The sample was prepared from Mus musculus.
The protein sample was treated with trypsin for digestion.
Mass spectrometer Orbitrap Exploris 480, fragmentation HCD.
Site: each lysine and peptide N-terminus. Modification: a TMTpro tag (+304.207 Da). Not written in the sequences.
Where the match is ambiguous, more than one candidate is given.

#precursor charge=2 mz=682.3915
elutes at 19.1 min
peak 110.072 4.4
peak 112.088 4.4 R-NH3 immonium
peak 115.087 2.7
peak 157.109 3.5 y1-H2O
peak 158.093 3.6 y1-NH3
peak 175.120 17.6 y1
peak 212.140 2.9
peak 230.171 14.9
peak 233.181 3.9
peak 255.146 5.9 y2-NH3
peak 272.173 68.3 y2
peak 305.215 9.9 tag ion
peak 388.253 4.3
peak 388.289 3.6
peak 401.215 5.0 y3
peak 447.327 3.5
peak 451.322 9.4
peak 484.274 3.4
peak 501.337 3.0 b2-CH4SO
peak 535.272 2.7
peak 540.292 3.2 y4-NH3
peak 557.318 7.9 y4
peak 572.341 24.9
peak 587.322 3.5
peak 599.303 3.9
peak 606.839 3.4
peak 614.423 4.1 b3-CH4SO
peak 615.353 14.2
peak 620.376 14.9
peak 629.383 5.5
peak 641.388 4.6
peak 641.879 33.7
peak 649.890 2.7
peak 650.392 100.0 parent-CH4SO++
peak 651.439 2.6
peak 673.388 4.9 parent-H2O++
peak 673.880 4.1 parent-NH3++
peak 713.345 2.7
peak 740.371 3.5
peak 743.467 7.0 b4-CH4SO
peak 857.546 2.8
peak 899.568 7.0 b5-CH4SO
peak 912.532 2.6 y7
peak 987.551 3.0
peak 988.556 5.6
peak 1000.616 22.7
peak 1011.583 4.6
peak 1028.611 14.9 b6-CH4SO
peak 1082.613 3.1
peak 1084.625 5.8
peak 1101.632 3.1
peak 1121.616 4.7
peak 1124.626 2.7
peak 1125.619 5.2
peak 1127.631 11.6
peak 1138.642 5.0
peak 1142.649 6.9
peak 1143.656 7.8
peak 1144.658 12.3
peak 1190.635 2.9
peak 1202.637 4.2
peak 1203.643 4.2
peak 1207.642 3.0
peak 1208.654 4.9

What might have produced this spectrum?
M[Oxidation]LLEREPR - firm

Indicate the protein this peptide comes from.
3 beta-hydroxysteroid dehydrogenase type 7 (Hsd3b7, Q9EQC1), residues 28 to 35.

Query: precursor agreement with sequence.
Taking 682.3880 as the calculated m/z, the error equals +5.2 ppm.